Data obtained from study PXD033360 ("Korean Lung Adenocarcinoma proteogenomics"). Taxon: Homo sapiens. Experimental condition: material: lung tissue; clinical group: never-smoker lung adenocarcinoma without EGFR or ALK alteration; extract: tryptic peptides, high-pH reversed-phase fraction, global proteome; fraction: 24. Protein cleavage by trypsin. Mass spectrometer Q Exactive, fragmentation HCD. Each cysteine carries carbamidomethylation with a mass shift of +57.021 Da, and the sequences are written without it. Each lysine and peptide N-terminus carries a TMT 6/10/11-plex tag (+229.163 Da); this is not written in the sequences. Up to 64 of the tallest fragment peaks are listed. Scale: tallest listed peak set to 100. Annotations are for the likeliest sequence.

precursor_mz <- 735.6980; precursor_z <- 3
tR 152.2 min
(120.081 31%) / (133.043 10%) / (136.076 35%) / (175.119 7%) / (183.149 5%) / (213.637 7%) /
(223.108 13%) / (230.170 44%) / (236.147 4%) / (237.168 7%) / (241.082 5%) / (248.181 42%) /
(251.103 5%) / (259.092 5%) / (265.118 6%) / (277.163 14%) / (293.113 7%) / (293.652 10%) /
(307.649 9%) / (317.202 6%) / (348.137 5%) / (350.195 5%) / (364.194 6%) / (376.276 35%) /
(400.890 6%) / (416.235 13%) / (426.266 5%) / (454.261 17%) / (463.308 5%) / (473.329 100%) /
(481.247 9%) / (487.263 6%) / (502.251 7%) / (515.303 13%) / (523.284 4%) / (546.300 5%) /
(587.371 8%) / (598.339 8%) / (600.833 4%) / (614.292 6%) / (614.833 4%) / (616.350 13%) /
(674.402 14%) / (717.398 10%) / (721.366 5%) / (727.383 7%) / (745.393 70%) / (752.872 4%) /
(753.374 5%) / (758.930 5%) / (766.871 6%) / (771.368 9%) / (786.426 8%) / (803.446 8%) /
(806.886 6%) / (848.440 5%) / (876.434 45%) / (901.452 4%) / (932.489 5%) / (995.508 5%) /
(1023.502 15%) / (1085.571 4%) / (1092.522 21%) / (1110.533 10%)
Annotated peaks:
ion	m/z
imm. F	120.081
imm. Y	136.076
int. SY-CO	223.108
whole tag	230.170
y2++	237.168
int. EE-H2O	241.082
int. SY	251.103
int. EE	259.092
int. YE-CO	265.118
int. YE	293.113
y1+	376.276
b2+	416.235
y2+	473.329
b3+	515.303
y3+	587.371
b4-H2O+	598.339
b4+	616.350
y4+	674.402
a5+	717.398
b5-H2O+	727.383
b5+	745.393
y5-NH3+	786.426
y5+	803.446
a6+	848.440
b6+	876.434
y6+	932.489
a7+	995.508
b7+	1023.502
b8-H2O+	1092.522
b8+	1110.533
Proposed peptides:
* GEVTEMFSYEESNPK 0.99
Modified residues: only the fixed ones; Molecular formula: C91[13C]8H151N19[15N]2O33S; Precursor mass error: +0.4 ppm; Matched intensity: 69%; Protein match: Signal peptide peptidase (HM13, Q8TCT9); Position in protein: 338-352; Measured neutral mass: 2204.072 Da; Order not shown by the fragments: G1-E2